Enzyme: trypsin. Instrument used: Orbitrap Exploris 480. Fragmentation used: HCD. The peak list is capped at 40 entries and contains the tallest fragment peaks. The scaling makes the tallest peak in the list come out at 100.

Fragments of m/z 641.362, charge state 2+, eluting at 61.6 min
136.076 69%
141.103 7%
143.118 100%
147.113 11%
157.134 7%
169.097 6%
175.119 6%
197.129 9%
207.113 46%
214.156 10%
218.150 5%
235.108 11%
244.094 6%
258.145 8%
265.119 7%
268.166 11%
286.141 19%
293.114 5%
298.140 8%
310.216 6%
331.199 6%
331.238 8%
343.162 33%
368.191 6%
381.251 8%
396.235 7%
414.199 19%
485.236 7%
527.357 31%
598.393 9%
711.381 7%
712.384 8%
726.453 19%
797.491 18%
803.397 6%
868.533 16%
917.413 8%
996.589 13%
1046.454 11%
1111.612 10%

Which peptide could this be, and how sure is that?
#1 [Carbamidomethyl]-LDGAAAGAAPVLAK | 0.85

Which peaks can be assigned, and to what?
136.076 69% unassigned
141.103 7% AP-CO internal
143.118 100% a1
147.113 11% y1
157.134 7% unassigned
169.097 6% AP internal
175.119 6% unassigned
197.129 9% PV internal
207.113 46% unassigned
214.156 10% unassigned
218.150 5% y2
235.108 11% unassigned
244.094 6% DGA internal
258.145 8% a2
265.119 7% unassigned
268.166 11% APV internal
286.141 19% b2
293.114 5% unassigned
298.140 8% unassigned
310.216 6% PVL internal
331.199 6% unassigned
331.238 8% y3
343.162 33% b3
368.191 6% unassigned
381.251 8% APVL internal
396.235 7% unassigned
414.199 19% b4
485.236 7% b5
527.357 31% y5
598.393 9% y6
711.381 7% unassigned
712.384 8% unassigned
726.453 19% y8
797.491 18% y9
803.397 6% unassigned
868.533 16% y10
917.413 8% unassigned
996.589 13% y12
1046.454 11% unassigned
1111.612 10% y13

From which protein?
Putative cuticle protein (BmorCPFL1, C0H6C4), residues 131 to 144; it is shared, with other genes numbering 1.